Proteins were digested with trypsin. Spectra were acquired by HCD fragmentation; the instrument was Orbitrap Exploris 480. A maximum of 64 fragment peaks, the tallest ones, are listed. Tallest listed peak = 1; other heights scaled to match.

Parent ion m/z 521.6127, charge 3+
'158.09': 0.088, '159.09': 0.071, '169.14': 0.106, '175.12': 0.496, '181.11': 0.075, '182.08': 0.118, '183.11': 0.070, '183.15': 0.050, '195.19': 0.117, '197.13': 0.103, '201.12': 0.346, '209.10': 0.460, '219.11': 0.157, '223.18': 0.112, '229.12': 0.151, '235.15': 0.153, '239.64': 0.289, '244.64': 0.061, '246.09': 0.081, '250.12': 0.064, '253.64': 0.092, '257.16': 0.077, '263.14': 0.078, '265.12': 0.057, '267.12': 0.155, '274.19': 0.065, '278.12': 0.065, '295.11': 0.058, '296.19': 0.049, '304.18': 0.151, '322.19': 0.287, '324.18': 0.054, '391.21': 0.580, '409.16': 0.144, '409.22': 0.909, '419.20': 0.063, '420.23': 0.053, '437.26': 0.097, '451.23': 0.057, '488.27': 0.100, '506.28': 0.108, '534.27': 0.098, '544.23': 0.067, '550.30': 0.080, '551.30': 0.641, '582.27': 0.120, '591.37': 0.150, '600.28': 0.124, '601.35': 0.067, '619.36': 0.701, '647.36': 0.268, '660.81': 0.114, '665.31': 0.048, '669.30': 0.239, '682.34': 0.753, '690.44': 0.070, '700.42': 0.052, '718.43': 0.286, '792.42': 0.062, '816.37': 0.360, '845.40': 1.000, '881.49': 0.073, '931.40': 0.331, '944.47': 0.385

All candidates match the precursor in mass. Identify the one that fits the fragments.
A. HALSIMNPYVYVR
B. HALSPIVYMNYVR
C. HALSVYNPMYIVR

B.

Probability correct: 0.99
Annotated peaks:
y1-NH3+: 158.09
y1+: 175.12
a2+: 181.11
internal LS-H2O: 183.11
internal LS: 201.12
b2+: 209.10
internal VY-CO: 235.15
b5-H2O++: 244.64
internal MN: 246.09
internal NY-CO: 250.12
b5++: 253.64
y2-NH3+: 257.16
internal VY: 263.14
internal YM-CO: 267.12
y2+: 274.19
internal NY: 278.12
internal YM: 295.11
b3-H2O+: 304.18
b3+: 322.19
b4-H2O+: 391.21
internal YMN: 409.16
b4+: 409.22
y3-NH3+: 420.23
b5-H2O+: 488.27
b5+: 506.28
y4-NH3+: 534.27
y4+: 551.30
a6+: 591.37
b6-H2O+: 601.35
b6+: 619.36
y5-NH3+: 665.31
y5+: 682.34
a7+: 690.44
b7-H2O+: 700.42
b7+: 718.43
y6+: 845.40
b8+: 881.49
y7+: 944.47